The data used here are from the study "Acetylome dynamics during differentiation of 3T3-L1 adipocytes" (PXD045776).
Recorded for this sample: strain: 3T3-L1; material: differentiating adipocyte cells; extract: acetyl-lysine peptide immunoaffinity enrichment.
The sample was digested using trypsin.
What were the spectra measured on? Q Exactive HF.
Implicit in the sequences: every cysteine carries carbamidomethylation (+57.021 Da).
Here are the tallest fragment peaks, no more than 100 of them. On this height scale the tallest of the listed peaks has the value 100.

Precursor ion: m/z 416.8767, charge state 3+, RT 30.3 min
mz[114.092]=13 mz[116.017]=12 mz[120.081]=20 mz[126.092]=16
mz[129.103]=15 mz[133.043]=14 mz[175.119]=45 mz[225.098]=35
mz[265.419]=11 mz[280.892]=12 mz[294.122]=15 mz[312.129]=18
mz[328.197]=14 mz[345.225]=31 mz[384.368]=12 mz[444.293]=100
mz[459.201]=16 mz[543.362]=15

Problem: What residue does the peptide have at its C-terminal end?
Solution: Arginine (R)

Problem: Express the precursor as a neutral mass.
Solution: 1247.608 Da. Working: subtract the proton mass 1.00728 from the m/z, then multiply by 3.

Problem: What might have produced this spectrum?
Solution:
#1 SHSFCSVVK(+42.01)R: 99%

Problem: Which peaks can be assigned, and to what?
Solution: immonium F = 120.081; immonium K(ac)-NH3 = 126.092; immonium C(cam) = 133.043; y1 = 175.119; b2 = 225.098; b3-H2O = 294.122; b3 = 312.129; y2-NH3 = 328.197; y2 = 345.225; y3 = 444.293; b4 = 459.201; y4 = 543.362

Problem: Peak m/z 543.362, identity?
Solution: The ion y4 gives the peak at m/z 543.362; it corresponds to the last 4 residues (VVKR), charge 1+.

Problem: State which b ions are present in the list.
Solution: b2, b3 and b4.

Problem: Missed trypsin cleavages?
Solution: None present.

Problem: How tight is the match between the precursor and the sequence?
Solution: Calculated m/z 416.8766 implies an error of +0.1 ppm.